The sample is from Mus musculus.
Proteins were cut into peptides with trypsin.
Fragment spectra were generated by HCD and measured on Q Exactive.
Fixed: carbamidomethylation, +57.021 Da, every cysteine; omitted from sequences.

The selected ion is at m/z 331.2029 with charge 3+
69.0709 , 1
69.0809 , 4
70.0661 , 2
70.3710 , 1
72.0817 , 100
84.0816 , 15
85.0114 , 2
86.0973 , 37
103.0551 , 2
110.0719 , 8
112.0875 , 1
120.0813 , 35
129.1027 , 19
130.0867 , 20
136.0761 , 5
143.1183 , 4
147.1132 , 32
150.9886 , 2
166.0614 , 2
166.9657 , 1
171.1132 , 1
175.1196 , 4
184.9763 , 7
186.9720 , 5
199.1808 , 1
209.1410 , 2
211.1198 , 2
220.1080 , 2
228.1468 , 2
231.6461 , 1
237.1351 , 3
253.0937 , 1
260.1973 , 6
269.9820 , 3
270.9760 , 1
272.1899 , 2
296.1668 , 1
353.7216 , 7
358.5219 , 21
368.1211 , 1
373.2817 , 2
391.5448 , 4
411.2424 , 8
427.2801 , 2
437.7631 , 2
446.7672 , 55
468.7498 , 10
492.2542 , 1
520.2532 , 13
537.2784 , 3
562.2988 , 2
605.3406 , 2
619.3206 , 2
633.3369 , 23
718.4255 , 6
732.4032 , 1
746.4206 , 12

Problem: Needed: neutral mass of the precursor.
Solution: In daltons, 990.587, from (m/z − 1.00728) × 3.

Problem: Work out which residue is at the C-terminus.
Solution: It is lysine (K).

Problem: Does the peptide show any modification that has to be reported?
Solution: No.

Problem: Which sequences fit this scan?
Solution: VARYELIK
ID confidence: high

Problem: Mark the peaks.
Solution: {"immonium V": 72.0817, "immonium K-NH3": 84.0816, "immonium L/I": 86.0973, "immonium R-NH3": 112.0875, "y1-H2O": 129.1027, "y1-NH3": 130.0867, "immonium Y": 136.0761, "a2": 143.1183, "y1": 147.1132, "b2": 171.1132, "int. AR": 228.1468, "y2": 260.1973, "y3": 373.2817, "y7-H2O(2+)": 437.7631, "y7(2+)": 446.7672, "int. ARYE": 520.2532, "int. RYEL": 562.2988, "b5": 619.3206, "b6": 732.4032}